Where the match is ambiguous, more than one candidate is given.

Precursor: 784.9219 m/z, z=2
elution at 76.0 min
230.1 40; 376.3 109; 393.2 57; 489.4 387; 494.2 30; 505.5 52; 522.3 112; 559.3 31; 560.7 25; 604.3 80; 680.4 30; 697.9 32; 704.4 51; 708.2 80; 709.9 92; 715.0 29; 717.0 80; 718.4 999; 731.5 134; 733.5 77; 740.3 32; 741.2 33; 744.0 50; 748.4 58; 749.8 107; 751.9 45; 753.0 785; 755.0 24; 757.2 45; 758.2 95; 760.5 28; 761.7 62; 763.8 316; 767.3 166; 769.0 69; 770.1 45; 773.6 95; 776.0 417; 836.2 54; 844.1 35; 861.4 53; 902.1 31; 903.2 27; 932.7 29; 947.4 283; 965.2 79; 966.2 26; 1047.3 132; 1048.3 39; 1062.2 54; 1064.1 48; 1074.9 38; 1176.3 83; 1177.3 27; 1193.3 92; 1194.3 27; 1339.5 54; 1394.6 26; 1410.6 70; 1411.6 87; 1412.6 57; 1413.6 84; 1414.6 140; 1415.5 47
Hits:
* [TMT6plex]-YEWQEVEK[TMT6plex] (99%)
Mods: a TMT 6/10/11-plex tag on the N-terminus and a TMT 6/10/11-plex tag on K8; Chemical formula: C67[13C]8H111N13[15N]2O21; Precursor error: +0.3 ppm; Intensity explained: 27%; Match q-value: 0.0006; From protein: Cyclin-dependent kinase inhibitor 1B (CDKN1B, P46527); Location: 74-81; Taxon: Homo sapiens; Order not shown by the fragments: V6-E7
Fragment annotation:
- y1, 376.3
- b1, 393.2
- a2, 494.2
- b2, 522.3
- y3, 604.3
- a3, 680.4
- b3, 708.2
- y4, 733.5
- precursor-18^2+, 776.0
- b4, 836.2
- y5, 861.4
- b5-18, 947.4
- b5, 965.2
- b5 M+1, 966.2
- y6 or b6-17, 1047.3
- y7 or b7-17, 1176.3
- b7, 1193.3
- b7 M+1, 1194.3

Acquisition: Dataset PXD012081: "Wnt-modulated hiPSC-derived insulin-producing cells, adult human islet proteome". Sampled organism(s): Homo sapiens. Sample conditions: run type: fraction series; material: hiPSC-derived pancreatic endocrine cells and adult pancreatic islets (mixed in TMT pool); extract: basic pH reversed-phase peptide fraction. The proteins were cleaved with trypsin. Precursors were fragmented using CID; instrument: Orbitrap Fusion. Low-resolution MS/MS; allow 0.5 m/z on fragment masses.